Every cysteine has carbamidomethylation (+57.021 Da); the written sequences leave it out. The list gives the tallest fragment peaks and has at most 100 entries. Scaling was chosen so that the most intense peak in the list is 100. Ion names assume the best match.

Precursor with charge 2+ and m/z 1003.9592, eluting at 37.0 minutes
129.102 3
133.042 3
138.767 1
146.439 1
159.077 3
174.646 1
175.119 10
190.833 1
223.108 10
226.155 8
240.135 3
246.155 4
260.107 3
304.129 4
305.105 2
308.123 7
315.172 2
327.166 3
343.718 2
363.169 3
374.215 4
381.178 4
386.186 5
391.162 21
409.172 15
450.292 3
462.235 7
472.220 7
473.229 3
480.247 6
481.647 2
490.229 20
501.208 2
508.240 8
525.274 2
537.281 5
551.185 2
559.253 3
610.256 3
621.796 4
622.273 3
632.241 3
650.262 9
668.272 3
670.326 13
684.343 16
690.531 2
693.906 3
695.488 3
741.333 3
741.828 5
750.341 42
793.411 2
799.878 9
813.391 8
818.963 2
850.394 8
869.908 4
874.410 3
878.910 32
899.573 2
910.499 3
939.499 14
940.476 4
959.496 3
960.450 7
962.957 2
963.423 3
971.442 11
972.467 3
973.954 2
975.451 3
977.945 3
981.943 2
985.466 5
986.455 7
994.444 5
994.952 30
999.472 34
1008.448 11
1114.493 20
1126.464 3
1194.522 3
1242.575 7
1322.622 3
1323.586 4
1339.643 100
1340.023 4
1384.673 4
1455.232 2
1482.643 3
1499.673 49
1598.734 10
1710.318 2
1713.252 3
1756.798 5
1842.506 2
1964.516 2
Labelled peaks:
  175.119 y1+ +R
  246.155 y2+ +A
  374.215 y3+ +Q
  537.281 y4+ +Y
  684.343 y5+ +F
  813.391 y6+ +E
  999.472 y7+ +W
  1114.493 y8+ +D
  1242.575 y9+ +K
  621.796 y9++
  1339.643 y10+ +P
  670.326 y10++
  1499.673 y11+ +C
  750.341 y11++
  1598.734 y12+ +V
  799.878 y12++
  850.394 y13++ +T
  1756.798 y14+ +G
  878.910 y14++
  960.450 y15++ +Y
  308.123 b3+ +SYG
  409.172 b4+ +T
  508.240 b5+ +V
  668.272 b6+ +C
  1008.448 b9+ +PKD
  1194.522 b10+ +W
  1323.586 b11+ +E
  1322.622 y10-NH3+
  1482.643 y11-NH3+
  741.333 y11-H2O++
  741.828 y11-NH3++
  869.908 y14-H2O++
  391.162 b4-H2O+
  490.229 b5-H2O+
  650.262 b6-H2O+
  223.108 a2+
  381.178 a4+
  480.247 a5+
  994.952 prec-H2O++
  159.077 internal GT
  226.155 internal PK
  260.107 internal VC
  363.169 internal YQA
  386.186 internal CPK
  559.253 internal KDWE
  133.042 immonium C(cam)
Possible identities: {"SYGTVCPKDWEFYQAR": "very high"}
Chemical formula: C91H127N23O27S
Theoretical neutral mass: 2005.8992 Da
Share of listed intensity explained: 77%
Bond coverage: 15 of 15
Measured neutral mass: 2005.904 Da

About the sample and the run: The sample: run type: standard. Fragmented using HCD. Sample: chemically synthesised peptides.